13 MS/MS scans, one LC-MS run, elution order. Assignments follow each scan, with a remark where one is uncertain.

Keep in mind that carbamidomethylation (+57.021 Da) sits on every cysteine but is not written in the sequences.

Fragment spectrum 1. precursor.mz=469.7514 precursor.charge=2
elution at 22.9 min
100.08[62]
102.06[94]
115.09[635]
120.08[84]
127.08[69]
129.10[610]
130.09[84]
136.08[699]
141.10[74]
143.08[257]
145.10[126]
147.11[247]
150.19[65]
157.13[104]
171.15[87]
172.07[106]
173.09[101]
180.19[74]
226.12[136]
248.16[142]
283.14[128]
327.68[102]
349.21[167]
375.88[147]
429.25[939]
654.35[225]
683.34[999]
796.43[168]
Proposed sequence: AAIGNYTTK
Assignment confidence: secure
Modifications: none | Chemical formula: C41H67N11O14 | Explained intensity: 59% | Bond coverage: 5 of 8
Marked peaks: 115.09 a2, 129.10 y1-H2O, 130.09 y1-NH3, 136.08 Y immonium, 143.08 b2, 147.11 y1, 172.07 internal-GN, 248.16 y2, 349.21 y3, 683.34 y6

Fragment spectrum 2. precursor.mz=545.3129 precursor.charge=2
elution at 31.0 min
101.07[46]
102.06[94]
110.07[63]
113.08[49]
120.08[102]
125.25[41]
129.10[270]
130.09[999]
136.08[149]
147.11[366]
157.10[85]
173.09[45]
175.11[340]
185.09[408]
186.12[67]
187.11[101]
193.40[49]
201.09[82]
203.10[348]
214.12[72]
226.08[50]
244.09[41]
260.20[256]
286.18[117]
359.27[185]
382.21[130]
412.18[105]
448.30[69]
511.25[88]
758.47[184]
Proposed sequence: TTENVSVVIK
Assignment confidence: secure
Modifications: none | Chemical formula: C47H84N12O17 | Explained intensity: 78% | Bond coverage: 5 of 9
Marked peaks: 102.06 E immonium, 129.10 y1-H2O, 130.09 y1-NH3, 147.11 y1, 175.11 a2, 185.09 b2-H2O, 186.12 internal-NV-CO, 187.11 internal-VS, 203.10 b2, 214.12 internal-NV, 226.08 internal-EN-H2O, 244.09 internal-EN, 260.20 y2, 286.18 internal-VSV, 359.27 y3, 758.47 y7

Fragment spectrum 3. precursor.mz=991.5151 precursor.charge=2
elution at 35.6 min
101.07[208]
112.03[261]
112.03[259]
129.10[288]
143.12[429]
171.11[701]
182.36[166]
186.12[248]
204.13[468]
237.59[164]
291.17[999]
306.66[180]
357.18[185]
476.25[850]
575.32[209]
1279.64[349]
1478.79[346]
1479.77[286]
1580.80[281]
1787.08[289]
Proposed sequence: AVVDAGWRPQAQQVGQSGK
Assignment confidence: probable
Modifications: none | Chemical formula: C85H136N28O27 | Explained intensity: 65% | Bond coverage: 5 of 18
Marked peaks: 101.07 Q immonium, 129.10 y1-H2O, 143.12 a2, 171.11 b2, 186.12 y2-H2O, 204.13 y2, 291.17 y3, 476.25 y5, 575.32 y6, 1580.80 y15-NH3

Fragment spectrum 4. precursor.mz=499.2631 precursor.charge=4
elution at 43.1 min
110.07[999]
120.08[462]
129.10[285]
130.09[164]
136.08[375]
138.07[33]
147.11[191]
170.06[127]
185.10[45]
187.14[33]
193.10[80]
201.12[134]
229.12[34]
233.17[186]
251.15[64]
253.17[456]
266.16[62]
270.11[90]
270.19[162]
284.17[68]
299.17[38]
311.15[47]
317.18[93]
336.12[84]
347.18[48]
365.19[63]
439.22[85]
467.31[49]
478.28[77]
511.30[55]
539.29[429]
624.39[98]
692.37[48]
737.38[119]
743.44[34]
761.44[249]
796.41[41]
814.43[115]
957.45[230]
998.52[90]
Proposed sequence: LRPGDM(ox)GYDIVHLNLHK
Assignment confidence: probable
Modifications: oxidation on M6 | Chemical formula: C88H140N26O25S | Explained intensity: 70% | Bond coverage: 6 of 16
Marked peaks: 110.07 H immonium, 129.10 y1-H2O, 130.09 y1-NH3, 136.08 Y immonium, 147.11 y1, 201.12 internal-DI-CO, 229.12 internal-DI, 251.15 internal-HL, 253.17 b2-NH3, 266.16 y2-H2O, 270.11 internal-PGD, 270.19 b2, 284.17 y2, 336.12 internal-GYD, 365.19 internal-HLN, 478.28 internal-HLNL, 511.30 y4, 539.29 b5, 761.44 y6, 957.45 b9-CH4SO

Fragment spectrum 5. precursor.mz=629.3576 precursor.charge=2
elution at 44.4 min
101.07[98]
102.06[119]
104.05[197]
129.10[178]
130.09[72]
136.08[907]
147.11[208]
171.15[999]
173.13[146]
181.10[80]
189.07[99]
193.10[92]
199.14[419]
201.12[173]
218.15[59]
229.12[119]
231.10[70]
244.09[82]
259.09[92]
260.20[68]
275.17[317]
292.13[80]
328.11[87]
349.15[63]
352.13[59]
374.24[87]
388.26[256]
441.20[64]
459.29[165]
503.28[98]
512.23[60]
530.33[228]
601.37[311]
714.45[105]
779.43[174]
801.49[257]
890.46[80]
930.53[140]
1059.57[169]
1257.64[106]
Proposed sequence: VVEESLAAAIGAK
Assignment confidence: secure
Modifications: none | Chemical formula: C55H96N14O19 | Explained intensity: 62% | Bond coverage: 11 of 12
Marked peaks: 102.06 E immonium, 129.10 y1-H2O, 130.09 y1-NH3, 147.11 y1, 171.15 a2, 199.14 b2, 201.12 y2-NH3, 218.15 y2, 229.12 internal-VE, 231.10 internal-EE-CO, 259.09 internal-EE, 275.17 y3, 388.26 y4, 459.29 y5, 530.33 y6, 601.37 y7, 714.45 y8, 801.49 y9, 930.53 y10, 1059.57 y11
Probably co-isolated: MGYQYIENLK [z=2] - 189.07 b2, 260.20 y2, 352.13 b3, 374.24 y3, 503.28 y4, 779.43 y6

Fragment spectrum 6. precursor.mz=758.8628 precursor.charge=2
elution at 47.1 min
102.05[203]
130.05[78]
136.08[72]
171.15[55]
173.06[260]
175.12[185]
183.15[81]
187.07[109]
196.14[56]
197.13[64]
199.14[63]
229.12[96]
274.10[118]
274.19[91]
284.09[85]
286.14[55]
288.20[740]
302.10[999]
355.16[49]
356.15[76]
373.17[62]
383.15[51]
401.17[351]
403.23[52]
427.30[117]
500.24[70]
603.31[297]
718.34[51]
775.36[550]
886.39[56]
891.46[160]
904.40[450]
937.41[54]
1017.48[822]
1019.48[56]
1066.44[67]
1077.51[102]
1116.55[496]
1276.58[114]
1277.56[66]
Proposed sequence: DGEVVLEGDAEDLR
Assignment confidence: secure
Modifications: none | Chemical formula: C62H101N17O27 | Explained intensity: 83% | Bond coverage: 11 of 13
Marked peaks: 102.05 E immonium, 171.15 internal-VV-CO, 173.06 b2, 175.12 y1, 187.07 internal-GE, 199.14 internal-VV, 229.12 internal-EV, 274.10 a3, 284.09 b3-H2O, 286.14 internal-GEV, 288.20 y2, 302.10 b3, 373.17 a4, 383.15 b4-H2O, 401.17 b4, 403.23 y3, 500.24 b5, 603.31 y5, 718.34 y6, 775.36 y7, 886.39 y8-H2O, 904.40 y8, 1017.48 y9, 1116.55 y10

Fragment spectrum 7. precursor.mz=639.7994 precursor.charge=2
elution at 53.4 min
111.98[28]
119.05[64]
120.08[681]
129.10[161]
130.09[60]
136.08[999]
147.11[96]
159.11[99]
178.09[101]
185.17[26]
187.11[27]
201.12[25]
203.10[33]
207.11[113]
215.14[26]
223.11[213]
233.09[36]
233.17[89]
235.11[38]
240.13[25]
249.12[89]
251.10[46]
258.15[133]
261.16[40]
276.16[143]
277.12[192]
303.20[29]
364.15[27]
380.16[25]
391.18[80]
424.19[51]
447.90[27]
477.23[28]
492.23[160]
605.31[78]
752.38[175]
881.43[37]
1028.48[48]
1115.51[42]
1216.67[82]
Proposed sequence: YSFEFLTDEK
Assignment confidence: secure
Modifications: none | Chemical formula: C60H83N11O20 | Explained intensity: 85% | Bond coverage: 8 of 9
Marked peaks: 120.08 F immonium, 129.10 y1-H2O, 130.09 y1-NH3, 136.08 Y immonium, 147.11 y1, 207.11 internal-SF-CO, 215.14 internal-LT, 223.11 a2, 233.09 b2-H2O, 233.17 internal-FL-CO, 235.11 internal-SF, 249.12 internal-FE-CO, 251.10 b2, 258.15 y2-H2O, 261.16 internal-FL, 276.16 y2, 277.12 internal-FE, 364.15 internal-SFE, 380.16 b3-H2O, 391.18 y3, 424.19 internal-FEF, 477.23 internal-FLTD, 492.23 y4, 605.31 y5, 752.38 y6, 881.43 y7

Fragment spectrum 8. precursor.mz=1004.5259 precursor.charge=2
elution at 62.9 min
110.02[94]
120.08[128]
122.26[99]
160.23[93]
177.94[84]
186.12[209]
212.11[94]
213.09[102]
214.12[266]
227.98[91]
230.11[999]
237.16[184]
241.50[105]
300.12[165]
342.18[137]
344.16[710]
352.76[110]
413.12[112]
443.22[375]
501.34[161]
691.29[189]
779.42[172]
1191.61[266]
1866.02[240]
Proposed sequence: TQNVFINPDSIYDIQIK
Assignment confidence: probable
Modifications: none | Chemical formula: C91H142N22O29 | Explained intensity: 73% | Bond coverage: 6 of 16
Marked peaks: 120.08 F immonium, 186.12 internal-NV-CO, 212.11 b2-H2O, 213.09 b2-NH3, 214.12 internal-NV, 230.11 b2, 342.18 internal-QNV, 344.16 b3, 443.22 b4, 501.34 y4, 691.29 internal-PDSIYD, 779.42 y6, 1191.61 y10

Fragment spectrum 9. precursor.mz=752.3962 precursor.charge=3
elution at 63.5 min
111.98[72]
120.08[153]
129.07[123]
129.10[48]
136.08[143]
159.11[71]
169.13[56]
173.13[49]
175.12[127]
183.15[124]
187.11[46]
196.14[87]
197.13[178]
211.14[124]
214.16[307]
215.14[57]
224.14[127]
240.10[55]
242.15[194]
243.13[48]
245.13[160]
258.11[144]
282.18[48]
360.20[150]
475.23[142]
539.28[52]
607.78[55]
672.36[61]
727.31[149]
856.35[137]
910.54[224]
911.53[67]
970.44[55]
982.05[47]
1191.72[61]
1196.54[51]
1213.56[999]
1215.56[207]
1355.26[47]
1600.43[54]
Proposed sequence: QIISVSTSLIPFLEHDDANR
Assignment confidence: probable
Modifications: none | Chemical formula: C99H159N27O33 | Explained intensity: 61% | Bond coverage: 7 of 19
Marked peaks: 120.08 F immonium, 159.11 internal-SV-CO, 175.12 y1, 183.15 internal-IP-CO, 187.11 internal-SV, 211.14 internal-IP, 214.16 a2, 215.14 internal-LE-CO, 224.14 b2-H2O, 242.15 b2, 243.13 internal-LE, 245.13 internal-PF, 360.20 y3, 475.23 y4, 727.31 y6, 856.35 y7, 1213.56 y10

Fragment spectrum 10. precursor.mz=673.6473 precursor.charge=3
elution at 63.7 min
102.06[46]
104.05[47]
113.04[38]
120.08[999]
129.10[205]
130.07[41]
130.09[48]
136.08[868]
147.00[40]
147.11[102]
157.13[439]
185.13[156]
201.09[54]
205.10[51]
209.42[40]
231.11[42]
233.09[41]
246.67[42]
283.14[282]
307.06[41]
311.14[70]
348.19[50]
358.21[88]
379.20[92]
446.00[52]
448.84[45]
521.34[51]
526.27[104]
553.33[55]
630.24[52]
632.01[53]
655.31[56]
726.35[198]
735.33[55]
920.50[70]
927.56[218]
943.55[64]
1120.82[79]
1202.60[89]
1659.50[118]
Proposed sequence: AIYFYNETGSFAEFTMK
Assignment confidence: probable
Modifications: none | Chemical formula: C95H131N19O28S | Explained intensity: 74% | Bond coverage: 7 of 16
Marked peaks: 102.06 E immonium, 104.05 M immonium, 120.08 F immonium, 129.10 y1-H2O, 130.09 y1-NH3, 136.08 Y immonium, 147.11 y1, 157.13 a2, 185.13 b2, 201.09 internal-AE, 205.10 internal-TM-CO, 233.09 internal-TM, 283.14 internal-YF-CO, 311.14 internal-YF, 348.19 b3, 379.20 y3, 526.27 y4, 655.31 y5, 726.35 y6

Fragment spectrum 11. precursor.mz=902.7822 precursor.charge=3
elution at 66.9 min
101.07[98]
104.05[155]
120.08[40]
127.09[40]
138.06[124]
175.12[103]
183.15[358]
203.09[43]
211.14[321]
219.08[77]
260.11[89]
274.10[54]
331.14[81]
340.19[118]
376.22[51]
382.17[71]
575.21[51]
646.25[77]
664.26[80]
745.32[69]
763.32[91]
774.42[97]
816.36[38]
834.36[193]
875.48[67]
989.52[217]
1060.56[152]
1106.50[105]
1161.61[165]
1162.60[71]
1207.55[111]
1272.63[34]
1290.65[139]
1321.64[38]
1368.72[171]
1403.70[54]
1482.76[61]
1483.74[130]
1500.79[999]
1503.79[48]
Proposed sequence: AM(ox)SDATAVAMQIPLETANTCLNVLR
Assignment confidence: secure
Modifications: oxidation on M2 | Chemical formula: C112H192N32O39S3 | Explained intensity: 83% | Bond coverage: 13 of 24
Marked peaks: 101.07 Q immonium, 104.05 M immonium, 175.12 y1, 183.15 internal-IP-CO, 203.09 internal-AM, 211.14 internal-IP, 219.08 b2, 260.11 internal-MQ, 274.10 internal-SDA, 331.14 internal-AMQ, 340.19 internal-PLE, 575.21 b6-H2O, 646.25 b7-H2O, 664.26 b7, 745.32 b8-H2O, 763.32 b8, 774.42 y6, 816.36 b9-H2O, 834.36 b9, 875.48 y7, 989.52 y8, 1060.56 y9, 1161.61 y10, 1272.63 y11-H2O, 1290.65 y11, 1403.70 y12, 1482.76 y13-H2O, 1483.74 y13-NH3, 1500.79 y13

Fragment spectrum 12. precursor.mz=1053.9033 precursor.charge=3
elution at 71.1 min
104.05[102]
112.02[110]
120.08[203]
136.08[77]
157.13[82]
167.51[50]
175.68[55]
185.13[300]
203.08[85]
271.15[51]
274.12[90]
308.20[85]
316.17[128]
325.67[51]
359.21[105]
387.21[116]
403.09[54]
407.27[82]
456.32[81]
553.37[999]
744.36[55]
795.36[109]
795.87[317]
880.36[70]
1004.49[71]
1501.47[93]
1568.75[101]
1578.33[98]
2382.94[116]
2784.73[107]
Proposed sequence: IAMAIQSAFESVENSPHNNLNIIIPPLVK
Assignment confidence: uncertain
Marked peaks: 104.05 M immonium, 120.08 F immonium, 157.13 a2, 185.13 b2, 203.08 internal-AM, 274.12 internal-AMA, 308.20 internal-IPP, 316.17 b3, 359.21 a4, 387.21 b4, 407.27 internal-PPLV, 456.32 y4, 553.37 y5

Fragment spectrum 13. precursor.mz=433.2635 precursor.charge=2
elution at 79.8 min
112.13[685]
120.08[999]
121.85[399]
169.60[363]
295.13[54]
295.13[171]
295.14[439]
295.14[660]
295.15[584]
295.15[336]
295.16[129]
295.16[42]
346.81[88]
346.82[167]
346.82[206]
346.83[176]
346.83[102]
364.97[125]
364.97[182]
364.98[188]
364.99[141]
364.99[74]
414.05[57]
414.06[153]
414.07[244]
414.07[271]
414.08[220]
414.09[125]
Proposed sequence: FFLLQVV
Assignment confidence: uncertain
Marked peaks: 120.08 F immonium, 295.14 b2

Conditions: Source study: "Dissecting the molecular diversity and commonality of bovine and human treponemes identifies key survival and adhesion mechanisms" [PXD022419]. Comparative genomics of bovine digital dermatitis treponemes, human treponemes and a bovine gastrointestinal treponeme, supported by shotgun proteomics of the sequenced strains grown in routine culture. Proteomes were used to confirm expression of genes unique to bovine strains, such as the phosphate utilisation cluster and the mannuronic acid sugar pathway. Recorded for this sample: organism: Treponema pedis; material: cell pellet. Digestion enzyme: trypsin. MS/MS acquired on Q Exactive.